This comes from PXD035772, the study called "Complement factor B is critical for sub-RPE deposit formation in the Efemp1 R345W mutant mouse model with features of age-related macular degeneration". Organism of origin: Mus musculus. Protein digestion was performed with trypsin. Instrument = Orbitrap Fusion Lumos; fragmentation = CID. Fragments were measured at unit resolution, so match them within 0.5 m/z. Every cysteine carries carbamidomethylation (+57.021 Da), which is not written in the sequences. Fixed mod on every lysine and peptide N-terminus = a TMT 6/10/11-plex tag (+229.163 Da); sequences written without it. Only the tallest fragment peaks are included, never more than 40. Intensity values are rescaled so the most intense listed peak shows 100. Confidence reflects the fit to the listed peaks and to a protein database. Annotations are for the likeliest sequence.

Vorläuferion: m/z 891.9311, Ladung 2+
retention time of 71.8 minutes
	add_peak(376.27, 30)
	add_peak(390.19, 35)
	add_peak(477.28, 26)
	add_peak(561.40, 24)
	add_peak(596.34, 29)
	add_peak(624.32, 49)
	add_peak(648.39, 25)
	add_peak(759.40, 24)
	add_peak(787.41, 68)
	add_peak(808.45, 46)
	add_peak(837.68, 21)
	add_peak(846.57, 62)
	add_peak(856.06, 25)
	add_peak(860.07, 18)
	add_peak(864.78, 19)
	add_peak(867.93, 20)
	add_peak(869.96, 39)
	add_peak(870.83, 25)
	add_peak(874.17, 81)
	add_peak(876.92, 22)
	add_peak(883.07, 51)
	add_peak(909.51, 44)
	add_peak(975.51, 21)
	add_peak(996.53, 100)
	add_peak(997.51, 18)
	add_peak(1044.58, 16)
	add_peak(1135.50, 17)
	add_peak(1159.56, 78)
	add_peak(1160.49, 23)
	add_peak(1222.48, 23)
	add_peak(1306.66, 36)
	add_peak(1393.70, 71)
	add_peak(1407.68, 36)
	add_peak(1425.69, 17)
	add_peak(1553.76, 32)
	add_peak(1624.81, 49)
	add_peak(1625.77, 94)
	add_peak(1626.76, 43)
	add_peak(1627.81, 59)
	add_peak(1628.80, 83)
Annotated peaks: y1 at 376.27 | b1 at 390.19 | b2 at 477.28 | y3 at 561.40 | a3 at 596.34 | b3 at 624.32 | y4 at 648.39 | a4 at 759.40 | b4 at 787.41 | y5 at 808.45 | precursor-H2O++ at 883.07 | y6 at 909.51 | b6 at 975.51 | y7 at 996.53 | y7 M+1 at 997.51 | b7 at 1135.50 | y8 at 1159.56 | y8 M+1 at 1160.49 | b8 at 1222.48 | y9 at 1306.66 | y10 at 1393.70 | b10 at 1407.68
Candidates:
  CSFYSTCSGQK | 0.99
Theoretical neutral mass: 1781.8482 Da
Precursor mass error: -0.3 ppm
Matched intensity: 55%
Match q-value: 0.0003
Source protein: Plakophilin-1 (Pkp1, P97350)
Position in protein: 185-195
Measured neutral mass: 1781.848 Da
Stretches of unproven order: G9-Q10